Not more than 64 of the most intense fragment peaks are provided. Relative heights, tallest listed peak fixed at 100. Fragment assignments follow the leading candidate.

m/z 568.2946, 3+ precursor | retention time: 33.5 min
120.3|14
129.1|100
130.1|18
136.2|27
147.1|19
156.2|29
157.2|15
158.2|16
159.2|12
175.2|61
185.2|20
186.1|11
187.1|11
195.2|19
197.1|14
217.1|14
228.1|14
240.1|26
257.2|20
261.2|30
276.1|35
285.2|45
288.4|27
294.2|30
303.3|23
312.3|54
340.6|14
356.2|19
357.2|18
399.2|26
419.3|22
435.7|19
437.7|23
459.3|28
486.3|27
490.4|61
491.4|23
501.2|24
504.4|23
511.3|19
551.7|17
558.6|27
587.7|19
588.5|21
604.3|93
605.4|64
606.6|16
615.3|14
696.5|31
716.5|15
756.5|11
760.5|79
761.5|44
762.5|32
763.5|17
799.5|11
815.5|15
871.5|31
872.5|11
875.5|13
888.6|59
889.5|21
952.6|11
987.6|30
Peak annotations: y(2) = 288.4, y(3) = 419.3, y(4) = 490.4, y(5) = 604.3, y(7) = 760.5, y(8) = 888.6, y(9) = 987.6, y(10)^2 = 558.6, y(12)^2 = 696.5, b(3) = 312.3, b(4) = 459.3, b(6) = 716.5, b(7) = 815.5, a(2) = 147.1, y(1) or b(2) = 175.2, imm F = 120.3, y(4) M+1 = 491.4, y(7) M+1 = 761.5, y(8) M+1 = 889.5
Leading candidate: SSHFEKVQGVNAMIR - 99%
Elemental formula: C73H119N23O22S; Share of listed intensity explained: 41%; Cleavages seen: 10 of 14; Precursor neutral mass: 1701.862 Da

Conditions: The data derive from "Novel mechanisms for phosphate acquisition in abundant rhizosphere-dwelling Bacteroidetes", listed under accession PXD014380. Derived from Flavobacterium sp. 316. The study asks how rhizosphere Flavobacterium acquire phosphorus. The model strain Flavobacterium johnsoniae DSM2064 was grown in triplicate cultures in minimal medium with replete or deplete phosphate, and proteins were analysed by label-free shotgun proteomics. Digest: trypsin. Instrument: Orbitrap Fusion ETD. Fragments were measured at unit resolution, so match them within 0.5 m/z.